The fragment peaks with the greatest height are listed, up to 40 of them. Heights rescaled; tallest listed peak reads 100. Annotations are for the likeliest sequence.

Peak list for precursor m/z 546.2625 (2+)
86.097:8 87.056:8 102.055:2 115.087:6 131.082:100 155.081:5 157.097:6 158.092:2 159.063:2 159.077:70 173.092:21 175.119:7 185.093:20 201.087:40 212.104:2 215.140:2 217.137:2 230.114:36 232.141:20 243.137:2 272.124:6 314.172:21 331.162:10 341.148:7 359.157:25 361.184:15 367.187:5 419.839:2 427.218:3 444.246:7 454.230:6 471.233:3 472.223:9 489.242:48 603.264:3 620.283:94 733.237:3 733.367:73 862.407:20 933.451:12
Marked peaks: y_1 +R (175.119) | y_2 +G (232.141) | y_3 +E (361.184) | y_4 +Q (489.242) | y_5 +M (620.283) | y_6 +L (733.367) | y_6²⁺ (367.187) | y_7 +E (862.407) | y_8 +A (933.451) | b_2 +SA (159.077) | b_3 +A (230.114) | b_4 +E (359.157) | y_1-NH3 (158.092) | y_4-H2O (471.233) | b_3-H2O (212.104) | b_4-H2O (341.148) | b_5-H2O (454.230) | a_2 (131.082) | a_4 (331.162) | int AE-CO (173.092) | int AE (201.087) | int AAE (272.124) | int AEL (314.172) | immonium L/I (86.097) | immonium E (102.055)
Interpretation: SAAELMQEGR
Chance of being right: 99%
PTMs: none; Calculated monoisotopic mass: 1090.5077 Da; Precursor error: +2.5 ppm; Explained intensity: 89%; Cleavages seen: 8 of 9; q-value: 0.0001; Source protein: Urease subunit alpha (ureA, Q93NJ0); Taxon: Helicobacter pylori

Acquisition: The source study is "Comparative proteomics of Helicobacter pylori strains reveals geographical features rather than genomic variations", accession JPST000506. Recorded for this sample: organism: Helicobacter pylori. Protein digestion was performed with trypsin.